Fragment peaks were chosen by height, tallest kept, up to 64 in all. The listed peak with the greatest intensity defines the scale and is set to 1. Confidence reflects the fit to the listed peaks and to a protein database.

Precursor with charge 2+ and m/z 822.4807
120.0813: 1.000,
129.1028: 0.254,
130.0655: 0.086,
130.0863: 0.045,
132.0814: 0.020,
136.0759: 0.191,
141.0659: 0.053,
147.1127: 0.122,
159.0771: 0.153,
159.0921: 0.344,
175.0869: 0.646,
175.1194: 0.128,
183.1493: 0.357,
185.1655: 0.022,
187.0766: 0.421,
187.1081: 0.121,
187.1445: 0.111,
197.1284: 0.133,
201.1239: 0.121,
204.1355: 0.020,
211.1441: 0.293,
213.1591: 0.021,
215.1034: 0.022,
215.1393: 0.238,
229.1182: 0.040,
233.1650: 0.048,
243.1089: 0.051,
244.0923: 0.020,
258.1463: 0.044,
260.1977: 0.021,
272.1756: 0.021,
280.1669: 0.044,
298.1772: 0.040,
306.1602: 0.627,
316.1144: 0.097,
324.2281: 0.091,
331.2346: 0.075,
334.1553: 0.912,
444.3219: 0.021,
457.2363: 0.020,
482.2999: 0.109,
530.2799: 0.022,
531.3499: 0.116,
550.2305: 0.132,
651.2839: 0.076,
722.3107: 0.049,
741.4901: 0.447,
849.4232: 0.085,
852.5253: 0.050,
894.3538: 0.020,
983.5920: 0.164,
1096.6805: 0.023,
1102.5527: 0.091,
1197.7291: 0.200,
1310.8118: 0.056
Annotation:
120.0813 imm. F
129.1028 y(1)-H2O
130.0863 y(1)-NH3
147.1127 y(1)
159.0921 imm. W
183.1493 internal PL-CO
187.1445 internal IT-CO
197.1284 internal IT-H2O
201.1239 internal LS
211.1441 internal PL
215.1393 internal IT
243.1089 internal NQ
260.1977 y(2)
280.1669 internal PLS-H2O
298.1772 internal PLS
306.1602 a(2)
331.2346 y(3)
334.1553 b(2)
444.3219 y(4)
482.2999 internal PLSLA
530.2799 b(4)-H2O
531.3499 y(5)
741.4901 y(7)
852.5253 y(8)-NH3
983.5920 y(9)
1096.6805 y(10)
1197.7291 y(11)
1310.8118 y(12)
Top hit: FWITLNQPLSLALK
Assignment confidence: 99%
Alternatives: n/a
PTMs: none
Error: +1.3 ppm
Neutral mass: 1642.947 Da
Residues the ladder does not order: F1-W2, N6-Q7, P8-L9

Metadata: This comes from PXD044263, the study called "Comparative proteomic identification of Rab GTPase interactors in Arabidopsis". Source species: Arabidopsis thaliana. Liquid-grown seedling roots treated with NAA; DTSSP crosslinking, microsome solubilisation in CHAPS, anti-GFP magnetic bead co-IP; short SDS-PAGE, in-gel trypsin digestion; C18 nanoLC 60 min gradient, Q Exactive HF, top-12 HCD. The sample: strain: Col-0; material: roots; treatment: naphthyl acetic acid; dose: 5 µM; time: 3 days after treatment (17 days growth); medium: 0.3x Murashige and Skoog, 1% sucrose, liquid; extract: anti-GFP co-immunoprecipitation of crosslinked microsomes. Digested with trypsin.